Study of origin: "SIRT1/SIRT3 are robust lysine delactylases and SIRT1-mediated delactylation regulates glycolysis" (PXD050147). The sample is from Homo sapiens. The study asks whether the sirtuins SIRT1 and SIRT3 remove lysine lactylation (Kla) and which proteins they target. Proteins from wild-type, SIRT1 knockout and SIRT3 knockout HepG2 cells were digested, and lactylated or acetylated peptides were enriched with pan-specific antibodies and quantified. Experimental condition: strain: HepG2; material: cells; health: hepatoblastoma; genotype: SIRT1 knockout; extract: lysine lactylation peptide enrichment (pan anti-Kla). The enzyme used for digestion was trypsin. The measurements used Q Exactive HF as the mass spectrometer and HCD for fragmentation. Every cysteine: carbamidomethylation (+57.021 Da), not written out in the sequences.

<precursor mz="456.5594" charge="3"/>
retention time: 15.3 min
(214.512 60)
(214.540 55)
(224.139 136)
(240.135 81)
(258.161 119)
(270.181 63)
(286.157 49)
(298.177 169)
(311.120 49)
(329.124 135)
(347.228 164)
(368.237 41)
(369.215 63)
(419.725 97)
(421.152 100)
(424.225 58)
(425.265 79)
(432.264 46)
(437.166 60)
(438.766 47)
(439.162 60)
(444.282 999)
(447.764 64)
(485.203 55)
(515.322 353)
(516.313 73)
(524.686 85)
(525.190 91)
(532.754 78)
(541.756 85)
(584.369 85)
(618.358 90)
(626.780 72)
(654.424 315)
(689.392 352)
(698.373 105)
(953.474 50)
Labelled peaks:
* 258.161 = y4++
* 286.157 = b2
* 347.228 = y2
* 369.215 = PAK(+72.02) internal
* 419.725 = y7++
* 515.322 = y4
* 532.754 = y9-H2O++
* 541.756 = y9++
* 953.474 = y8
Candidate: VWEDGEHPAK(+72.02)K [fairly confident]
Modifications: lactylation on K10
Formula: C61H90N16O20
Precursor error: +3.4 ppm
Intensity explained: 23%
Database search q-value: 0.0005
Neutral mass: 1366.656 Da
Order not shown by the fragments: V1-W2, G5-H7, P8-A9, K10-K11